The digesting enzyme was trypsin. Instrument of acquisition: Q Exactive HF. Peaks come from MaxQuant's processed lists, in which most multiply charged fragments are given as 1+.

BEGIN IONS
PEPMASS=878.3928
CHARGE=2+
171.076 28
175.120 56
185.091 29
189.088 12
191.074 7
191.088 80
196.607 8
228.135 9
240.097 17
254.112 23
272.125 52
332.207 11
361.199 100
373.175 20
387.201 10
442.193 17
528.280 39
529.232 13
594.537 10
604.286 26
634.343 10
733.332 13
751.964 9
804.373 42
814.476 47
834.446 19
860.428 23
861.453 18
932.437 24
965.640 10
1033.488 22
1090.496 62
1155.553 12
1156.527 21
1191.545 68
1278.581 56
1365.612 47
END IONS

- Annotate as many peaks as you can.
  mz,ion
175.120,y1
361.199,y2
604.286,y4
733.332,y5
804.373,y6
932.437,y7
1033.488,y8
1090.496,y9
1191.545,y10
1278.581,y11
1365.612,y12
189.088,b2
171.076,b2-H2O
272.125,b3-H2O
373.175,b4-H2O

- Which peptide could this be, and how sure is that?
  STTTSSTGTQAEQDWR (very high, 99%)

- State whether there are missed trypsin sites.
  It has none.